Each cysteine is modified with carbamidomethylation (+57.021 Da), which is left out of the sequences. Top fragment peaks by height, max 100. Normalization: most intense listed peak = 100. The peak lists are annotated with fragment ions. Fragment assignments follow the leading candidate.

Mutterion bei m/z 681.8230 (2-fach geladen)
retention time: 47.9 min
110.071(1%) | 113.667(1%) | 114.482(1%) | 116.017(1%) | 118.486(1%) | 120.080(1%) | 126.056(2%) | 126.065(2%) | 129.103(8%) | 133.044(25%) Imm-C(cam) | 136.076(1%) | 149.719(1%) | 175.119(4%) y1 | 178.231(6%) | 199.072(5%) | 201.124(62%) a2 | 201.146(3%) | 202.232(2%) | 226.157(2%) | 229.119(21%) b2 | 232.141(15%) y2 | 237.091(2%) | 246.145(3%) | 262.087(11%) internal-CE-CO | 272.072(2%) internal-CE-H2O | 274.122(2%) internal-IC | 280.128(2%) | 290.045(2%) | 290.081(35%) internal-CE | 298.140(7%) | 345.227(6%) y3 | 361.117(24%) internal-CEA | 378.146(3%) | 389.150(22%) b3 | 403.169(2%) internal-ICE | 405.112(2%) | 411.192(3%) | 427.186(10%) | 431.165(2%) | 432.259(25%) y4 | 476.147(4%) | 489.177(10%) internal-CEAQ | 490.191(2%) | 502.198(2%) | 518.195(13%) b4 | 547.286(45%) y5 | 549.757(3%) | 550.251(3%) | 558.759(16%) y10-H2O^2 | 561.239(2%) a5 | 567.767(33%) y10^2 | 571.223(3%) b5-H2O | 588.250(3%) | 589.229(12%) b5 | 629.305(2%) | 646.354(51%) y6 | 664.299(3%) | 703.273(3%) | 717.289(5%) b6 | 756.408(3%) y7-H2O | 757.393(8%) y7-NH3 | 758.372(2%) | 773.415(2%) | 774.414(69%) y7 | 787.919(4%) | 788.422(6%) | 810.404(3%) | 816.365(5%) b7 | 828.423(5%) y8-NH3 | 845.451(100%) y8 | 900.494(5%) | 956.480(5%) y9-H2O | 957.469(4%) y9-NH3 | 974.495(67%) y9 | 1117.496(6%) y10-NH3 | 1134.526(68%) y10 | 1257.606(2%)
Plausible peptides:
* DICEAQVN(+0.98)SLGR | 99%
Modified residues: deamidation on N8 | Calculated monoisotopic mass: 1361.6245 Da | Error: +5.1 ppm | Intensity explained: 86% | Cleavages seen: 10 of 11 | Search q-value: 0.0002 | Protein match: Complement C3 (C3, Q2UVX4) | Organism: Bos taurus

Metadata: In terms of species, the sample is from Mus musculus. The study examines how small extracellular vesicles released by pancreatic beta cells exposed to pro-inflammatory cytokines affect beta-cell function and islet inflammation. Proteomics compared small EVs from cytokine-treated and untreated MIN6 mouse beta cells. Conditions of this sample: strain: MIN6; material: small extracellular vesicles from beta cells; treatment: pro-inflammatory cytokines. Protein digestion was performed with trypsin. Fragmentation was carried out by HCD, with Orbitrap Fusion Lumos as the instrument.